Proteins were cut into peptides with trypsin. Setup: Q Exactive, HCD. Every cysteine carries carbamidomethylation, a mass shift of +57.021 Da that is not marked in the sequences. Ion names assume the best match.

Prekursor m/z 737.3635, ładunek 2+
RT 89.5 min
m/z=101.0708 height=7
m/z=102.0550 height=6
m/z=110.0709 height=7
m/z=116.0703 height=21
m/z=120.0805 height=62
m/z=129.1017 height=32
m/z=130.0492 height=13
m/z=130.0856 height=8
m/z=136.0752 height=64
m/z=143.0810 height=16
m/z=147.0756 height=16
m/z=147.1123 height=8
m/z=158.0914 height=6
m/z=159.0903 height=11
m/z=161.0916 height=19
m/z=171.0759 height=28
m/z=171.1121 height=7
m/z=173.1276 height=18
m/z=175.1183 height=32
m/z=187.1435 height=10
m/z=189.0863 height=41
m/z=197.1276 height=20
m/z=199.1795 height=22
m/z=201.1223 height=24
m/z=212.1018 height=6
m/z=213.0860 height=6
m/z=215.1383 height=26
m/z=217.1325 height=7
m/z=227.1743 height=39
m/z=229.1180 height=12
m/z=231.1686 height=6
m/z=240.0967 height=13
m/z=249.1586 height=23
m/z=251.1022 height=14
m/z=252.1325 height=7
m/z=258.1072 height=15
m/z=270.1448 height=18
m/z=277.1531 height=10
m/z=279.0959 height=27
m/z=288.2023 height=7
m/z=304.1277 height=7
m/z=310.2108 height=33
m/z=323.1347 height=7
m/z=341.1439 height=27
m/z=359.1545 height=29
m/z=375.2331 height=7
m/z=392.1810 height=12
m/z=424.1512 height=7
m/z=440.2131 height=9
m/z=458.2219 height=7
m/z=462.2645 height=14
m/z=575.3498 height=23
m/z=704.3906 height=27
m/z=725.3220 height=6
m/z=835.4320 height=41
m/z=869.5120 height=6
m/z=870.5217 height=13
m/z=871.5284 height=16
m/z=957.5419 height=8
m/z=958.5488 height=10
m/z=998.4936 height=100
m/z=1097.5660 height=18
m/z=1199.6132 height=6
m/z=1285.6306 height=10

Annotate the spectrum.
y1 +R: 175.1183
y2 +L: 288.2023
y3 +S: 375.2331
y4 +S: 462.2645
y5 +L: 575.3498
y6 +E: 704.3906
y7 +M: 835.4320
y8 +Y: 998.4936
y9 +V: 1097.5660
y11 +ST: 1285.6306
b2 +ST: 189.0863
y1-NH3: 158.0914
b2-H2O: 171.0759
b3-H2O: 258.1072
b4-H2O: 359.1545
b5-H2O: 458.2219
a2: 161.0916
int(TV-CO): 173.1276
int(TV): 201.1223
int(YME): 424.1512
immonium E: 102.0550
immonium Y: 136.0752

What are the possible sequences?
STSTVYMELSSLR (confidence 99%)

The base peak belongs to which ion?
mz=998.4936; ion=y8; description=the last 8 residues (YMELSSLR), charge 1+